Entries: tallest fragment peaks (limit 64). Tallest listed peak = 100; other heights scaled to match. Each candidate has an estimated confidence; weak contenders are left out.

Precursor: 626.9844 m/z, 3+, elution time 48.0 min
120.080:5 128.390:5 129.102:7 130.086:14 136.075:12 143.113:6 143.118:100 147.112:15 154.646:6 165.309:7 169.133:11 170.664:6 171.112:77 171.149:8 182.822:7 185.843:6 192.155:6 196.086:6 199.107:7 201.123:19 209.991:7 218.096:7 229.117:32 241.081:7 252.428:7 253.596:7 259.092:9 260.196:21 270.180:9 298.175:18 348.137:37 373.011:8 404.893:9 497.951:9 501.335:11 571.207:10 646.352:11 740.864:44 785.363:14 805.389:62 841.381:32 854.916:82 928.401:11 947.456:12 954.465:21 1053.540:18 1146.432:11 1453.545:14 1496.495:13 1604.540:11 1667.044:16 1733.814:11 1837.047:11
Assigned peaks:
y1	147.112
y2	260.196
y4	501.335
y12^2	740.864
y13^2	805.389
y14^2	854.916
b2	171.112
b3	270.180
y1-18	129.102
y1-17	130.086
a2	143.118
int(VE-28)	201.123
int(VE)	229.117
int(EE-18)	241.081
int(EE)	259.092
imm. Y	136.075
Best match: AVVEEEYSAERDQLLK
Match confidence: strong
Other candidates: none
Monoisotopic mass: 1877.9371 Da
Share of listed intensity explained: 56%
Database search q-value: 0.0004
Source protein: Small ribosomal subunit protein bS1 (THSYN_04040, A0A2K8U3P7)
Protein's organism: Candidatus Thiodictyon
Order taken from the database: A1-V2, E5-D12, Q13-L14

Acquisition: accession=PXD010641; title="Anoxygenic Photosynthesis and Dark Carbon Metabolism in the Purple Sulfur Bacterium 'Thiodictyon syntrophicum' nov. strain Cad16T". Sample species: Candidatus Thiodictyon syntrophicum str. Cad16. Recorded for this sample: strain: Cad16T; genome: GCA_002813775.1; material: cells from in situ dialysis bag culture; medium: autotrophic Pfennig's medium II; setting: Lake Cadagno chemocline, in situ. Enzymatic digestion was performed using trypsin. How were the spectra acquired? On Q Exactive, using HCD.